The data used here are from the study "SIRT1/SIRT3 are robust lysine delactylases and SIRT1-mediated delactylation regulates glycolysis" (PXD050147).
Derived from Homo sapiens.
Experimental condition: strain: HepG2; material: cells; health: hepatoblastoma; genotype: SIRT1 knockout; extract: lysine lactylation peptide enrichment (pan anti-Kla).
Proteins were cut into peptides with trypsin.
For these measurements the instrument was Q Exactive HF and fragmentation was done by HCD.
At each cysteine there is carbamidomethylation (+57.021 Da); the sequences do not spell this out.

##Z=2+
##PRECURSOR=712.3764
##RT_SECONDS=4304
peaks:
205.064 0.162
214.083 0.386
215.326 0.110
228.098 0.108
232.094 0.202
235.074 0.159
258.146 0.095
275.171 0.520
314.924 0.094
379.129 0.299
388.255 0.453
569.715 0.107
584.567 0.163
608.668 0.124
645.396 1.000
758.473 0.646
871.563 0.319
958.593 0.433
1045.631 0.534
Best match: SSGM[+15.9949]SSLLGK[+72.0211]IGAK
Confidence: 0.90
Other contenders: none in contention
Modifications: oxidation on M4 and lactylation on K10
Formula: C59H106N16O22S
Intensity explained: 88%
Backbone bonds with an ion: 8 of 13
Organism: Homo sapiens
Order not fixed by the main ion series: S1-G3, G9-K10, G12-K14
Fragment annotation: 275.171 [y3 +GAK], 388.255 [y4 +I], 645.396 [y6 +GK[+72.0211]], 758.473 [y7 +L], 871.563 [y8 +L], 958.593 [y9 +S], 1045.631 [y10 +S], 232.094 [b3 +SSG], 379.129 [b4 +M[+15.9949]], 258.146 [y3-NH3], 214.083 [b3-H2O], 205.064 [internal GM[+15.9949]], 235.074 [internal M[+15.9949]S]